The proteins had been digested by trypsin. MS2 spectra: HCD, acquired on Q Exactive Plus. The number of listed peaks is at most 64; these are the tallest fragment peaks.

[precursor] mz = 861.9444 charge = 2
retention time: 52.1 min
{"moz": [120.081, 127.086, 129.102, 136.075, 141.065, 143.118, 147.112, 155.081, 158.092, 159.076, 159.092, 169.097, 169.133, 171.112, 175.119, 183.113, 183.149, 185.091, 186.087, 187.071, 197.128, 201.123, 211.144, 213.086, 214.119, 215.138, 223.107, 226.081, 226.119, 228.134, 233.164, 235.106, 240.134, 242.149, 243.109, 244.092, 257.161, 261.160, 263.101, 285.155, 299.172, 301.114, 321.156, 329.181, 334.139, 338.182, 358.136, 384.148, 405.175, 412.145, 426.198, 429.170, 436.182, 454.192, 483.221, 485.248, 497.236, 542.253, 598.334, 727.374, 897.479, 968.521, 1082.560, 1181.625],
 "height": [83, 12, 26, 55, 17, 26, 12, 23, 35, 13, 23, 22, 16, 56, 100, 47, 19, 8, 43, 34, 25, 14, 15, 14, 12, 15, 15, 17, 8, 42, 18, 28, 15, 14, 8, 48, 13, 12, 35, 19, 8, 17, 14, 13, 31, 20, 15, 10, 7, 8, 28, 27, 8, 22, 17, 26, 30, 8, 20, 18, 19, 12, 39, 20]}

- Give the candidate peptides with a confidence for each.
  1) LGGENAVNAAVELFYR, near certain

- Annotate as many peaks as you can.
  m/z 175.119: y1
m/z 120.081: immonium F
m/z 171.112: b2
m/z 136.075: immonium Y
m/z 244.092: int EN
m/z 186.087: int NA
m/z 228.134: b3
m/z 1082.560: y9
m/z 158.092: y1-NH3
m/z 187.071: int GE
m/z 143.118: a2
m/z 485.248: y3
m/z 454.192: b5-NH3
m/z 598.334: y4
m/z 1181.625: y10
m/z 338.182: y2
m/z 897.479: y7
m/z 285.155: int NAV
m/z 727.374: y5
m/z 233.164: int LF-CO
m/z 226.081: int EN-H2O
m/z 301.114: int GEN
m/z 358.136: int GGEN
m/z 321.156: y2-NH3
m/z 242.149: int AAV
m/z 159.076: int GE-CO
m/z 968.521: y8
m/z 214.119: int VN
m/z 261.160: int LF
m/z 542.253: b6